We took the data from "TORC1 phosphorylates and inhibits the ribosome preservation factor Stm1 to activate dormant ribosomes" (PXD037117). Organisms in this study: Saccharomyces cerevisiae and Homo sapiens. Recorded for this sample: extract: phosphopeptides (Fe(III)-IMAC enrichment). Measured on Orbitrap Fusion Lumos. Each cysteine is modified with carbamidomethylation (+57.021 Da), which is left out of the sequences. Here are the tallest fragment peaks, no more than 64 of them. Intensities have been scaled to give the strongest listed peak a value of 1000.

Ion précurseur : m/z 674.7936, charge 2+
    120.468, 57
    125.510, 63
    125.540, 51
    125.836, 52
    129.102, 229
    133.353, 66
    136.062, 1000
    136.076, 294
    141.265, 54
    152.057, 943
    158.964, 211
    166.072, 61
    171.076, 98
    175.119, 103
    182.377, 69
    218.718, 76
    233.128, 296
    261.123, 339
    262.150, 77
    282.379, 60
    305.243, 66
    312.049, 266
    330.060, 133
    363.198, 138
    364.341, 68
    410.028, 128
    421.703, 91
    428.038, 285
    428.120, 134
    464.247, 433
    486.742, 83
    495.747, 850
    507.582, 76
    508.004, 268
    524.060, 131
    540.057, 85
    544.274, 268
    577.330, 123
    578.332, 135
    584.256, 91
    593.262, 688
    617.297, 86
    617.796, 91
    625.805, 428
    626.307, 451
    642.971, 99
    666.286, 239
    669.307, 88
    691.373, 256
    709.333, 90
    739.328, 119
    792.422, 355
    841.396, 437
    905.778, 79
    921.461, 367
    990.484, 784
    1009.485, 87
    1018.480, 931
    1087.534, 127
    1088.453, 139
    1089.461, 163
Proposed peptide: YPS(ph)ETNLTTSR (near certain, 99%)
Modified residues: phosphorylation on S3; Monoisotopic mass: 1347.5708 Da; Precursor mass error: +1.4 ppm; Share of listed intensity explained: 50%; Backbone bonds with an ion: 10 of 10; Neutral mass: 1347.573 Da
Fragment assignments: 175.12 = y(1)+ | 262.15 = y(2)+ | 363.20 = y(3)+ | 464.25 = y(4)+ | 577.33 = y(5)+ | 691.37 = y(6)+ | 792.42 = y(7)+ | 921.46 = y(8)+ | 1088.45 = y(9)+ | 593.26 = y(10)++ | 261.12 = b(2)+ | 428.12 = b(3)+ | 990.48 = y(9)-H3PO4+ | 495.75 = y(9)-H3PO4++ | 1087.53 = y(10)-H3PO4+ | 544.27 = y(10)-H3PO4++ | 584.26 = y(10)-H2O++ | 233.13 = a(2)+ | 625.81 = p-H3PO4++ | 666.29 = p-NH3++ | 136.08 = immonium Y | 626.31 = p-H3PO4++ M+1 | 1089.46 = y(9)+ M+1